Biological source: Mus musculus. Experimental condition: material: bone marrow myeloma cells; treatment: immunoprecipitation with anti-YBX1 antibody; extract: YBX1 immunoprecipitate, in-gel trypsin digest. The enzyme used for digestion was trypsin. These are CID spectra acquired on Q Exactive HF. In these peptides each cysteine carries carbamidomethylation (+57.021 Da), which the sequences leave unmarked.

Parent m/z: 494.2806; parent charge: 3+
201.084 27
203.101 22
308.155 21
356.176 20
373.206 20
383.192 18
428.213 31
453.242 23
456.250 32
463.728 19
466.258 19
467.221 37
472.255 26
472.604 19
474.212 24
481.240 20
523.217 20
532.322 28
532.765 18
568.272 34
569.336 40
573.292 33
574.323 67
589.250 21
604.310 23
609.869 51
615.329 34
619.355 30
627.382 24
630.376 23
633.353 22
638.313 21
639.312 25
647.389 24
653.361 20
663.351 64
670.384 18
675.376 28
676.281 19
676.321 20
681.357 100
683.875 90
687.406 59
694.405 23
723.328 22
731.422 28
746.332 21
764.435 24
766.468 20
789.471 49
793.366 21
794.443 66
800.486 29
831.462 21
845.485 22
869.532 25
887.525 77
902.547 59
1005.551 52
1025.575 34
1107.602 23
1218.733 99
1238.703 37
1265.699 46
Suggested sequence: ITELHSIIAELNK [98%]
Mods: none
Mass error: -6.6 ppm
Explained intensity: 30%
Protein match: Mutated in colorectal cancers (Mcc, E9PWI3)
Organism: Mus musculus
Neutral mass: 1479.820 Da
Stretches of unproven order: I1-E3, L4-H5, A9-E10, L11-K13
What each peak is: 428.213 = AELN internal, 481.240 = TELH internal, 569.336 = y10++, 574.323 = y5+, 653.361 = a6+, 663.351 = b6-H2O+, 670.384 = y6-NH3+, 675.376 = y12-H2O++, 681.357 = b6+, 687.406 = y6+, 794.443 = b7+, 800.486 = y7+, 887.525 = y8+, 1107.602 = b10+